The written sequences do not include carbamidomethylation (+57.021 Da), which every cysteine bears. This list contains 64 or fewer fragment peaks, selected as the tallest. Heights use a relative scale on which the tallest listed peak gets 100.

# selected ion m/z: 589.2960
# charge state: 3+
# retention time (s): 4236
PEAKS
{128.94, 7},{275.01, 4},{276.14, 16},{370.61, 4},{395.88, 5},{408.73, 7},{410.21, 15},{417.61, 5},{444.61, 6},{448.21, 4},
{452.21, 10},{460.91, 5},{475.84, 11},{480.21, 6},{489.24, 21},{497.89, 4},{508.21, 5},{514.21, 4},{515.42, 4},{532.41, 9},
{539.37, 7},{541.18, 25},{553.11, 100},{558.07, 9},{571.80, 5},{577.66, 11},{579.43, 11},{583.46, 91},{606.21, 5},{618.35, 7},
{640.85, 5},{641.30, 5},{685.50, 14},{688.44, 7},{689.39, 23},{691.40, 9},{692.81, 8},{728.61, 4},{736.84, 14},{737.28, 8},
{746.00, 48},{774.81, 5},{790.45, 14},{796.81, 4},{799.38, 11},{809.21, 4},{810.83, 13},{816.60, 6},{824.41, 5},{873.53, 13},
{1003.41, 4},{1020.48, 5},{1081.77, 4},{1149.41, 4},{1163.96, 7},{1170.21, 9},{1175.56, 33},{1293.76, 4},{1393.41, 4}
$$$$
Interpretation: FKPLAQMCTAENVEK, probability 99%
Modified residues: only the fixed ones | Precursor mass error: +7.0 ppm | Share of listed intensity explained: 46% | Bonds covered: 8 of 14 | Protein's organism: Desulfonema magnum | Neutral mass: 1764.866 Da
What each peak is: 276.14 [y2 or b2]; 395.88 [y7++]; 408.73 [b7++]; 475.84 [y8++]; 489.24 [y4]; 532.41 [y9-H2O++]; 541.18 [y9++]; 583.46 [p-H2O+++]; 618.35 [y5]; 640.85 [y11++]; 685.50 [b6]; 689.39 [y6]; 736.84 [b13-H2O++ or y13-H2O++]; 746.00 [y13++ or b13++]; 790.45 [y7]; 810.83 [b14++]; 816.60 [b7]

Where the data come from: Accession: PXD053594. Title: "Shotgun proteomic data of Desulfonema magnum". The sample is from Desulfonema magnum str. Montpellier. Sample details: material: cells; medium: 4-hydroxybenzoate; extract: whole-cell lysate, in-solution tryptic digest (shotgun). Proteolytic enzyme: trypsin. Instrument = Bruker Daltonics amaZon series. Fragment m/z values are accurate only to about 0.5.